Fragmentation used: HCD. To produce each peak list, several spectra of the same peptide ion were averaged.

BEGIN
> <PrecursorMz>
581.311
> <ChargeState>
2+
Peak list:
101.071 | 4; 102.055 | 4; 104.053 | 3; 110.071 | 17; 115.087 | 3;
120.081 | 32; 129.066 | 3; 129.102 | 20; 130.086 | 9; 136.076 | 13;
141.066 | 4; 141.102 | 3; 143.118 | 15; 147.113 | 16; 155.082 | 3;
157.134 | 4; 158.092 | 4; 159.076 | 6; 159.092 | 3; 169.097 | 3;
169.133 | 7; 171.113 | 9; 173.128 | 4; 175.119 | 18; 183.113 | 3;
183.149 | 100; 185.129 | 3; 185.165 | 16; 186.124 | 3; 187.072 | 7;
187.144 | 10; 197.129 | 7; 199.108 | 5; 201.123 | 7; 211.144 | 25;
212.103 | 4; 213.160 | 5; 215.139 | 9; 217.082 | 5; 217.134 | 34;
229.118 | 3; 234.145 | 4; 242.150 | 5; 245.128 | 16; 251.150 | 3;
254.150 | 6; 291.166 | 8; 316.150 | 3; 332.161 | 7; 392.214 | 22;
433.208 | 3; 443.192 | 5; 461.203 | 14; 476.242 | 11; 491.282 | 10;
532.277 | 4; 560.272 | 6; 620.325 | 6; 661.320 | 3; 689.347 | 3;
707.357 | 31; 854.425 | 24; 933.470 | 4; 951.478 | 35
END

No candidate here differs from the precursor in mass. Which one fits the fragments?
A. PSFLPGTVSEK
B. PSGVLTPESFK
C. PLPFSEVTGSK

PLPFSEVTGSK, choice C.

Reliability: confident, 99%
Matched peaks:
m/z 147.113: y1 +K
m/z 234.145: y2 +S
m/z 291.166: y3 +G
m/z 392.214: y4 +T
m/z 491.282: y5 +V
m/z 620.325: y6 +E
m/z 707.357: y7 +S
m/z 854.425: y8 +F
m/z 951.478: y9 +P
m/z 476.242: y9^2+
m/z 211.144: b2 +PL
m/z 129.102: y1-H2O
m/z 130.086: y1-NH3
m/z 689.347: y7-H2O
m/z 933.470: y9-H2O
m/z 183.149: a2
m/z 141.066: internal TG-H2O
m/z 159.076: internal TG
m/z 173.128: internal VT-CO
m/z 183.113: internal VT-H2O
m/z 201.123: internal VT
m/z 217.082: internal SE
m/z 217.134: internal PF-CO
m/z 229.118: internal EV
m/z 245.128: internal PF
m/z 316.150: internal SEV
m/z 332.161: internal PFS
m/z 461.203: internal PFSE
m/z 560.272: internal PFSEV
m/z 661.320: internal PFSEVT
m/z 102.055: imm(E)
m/z 120.081: imm(F)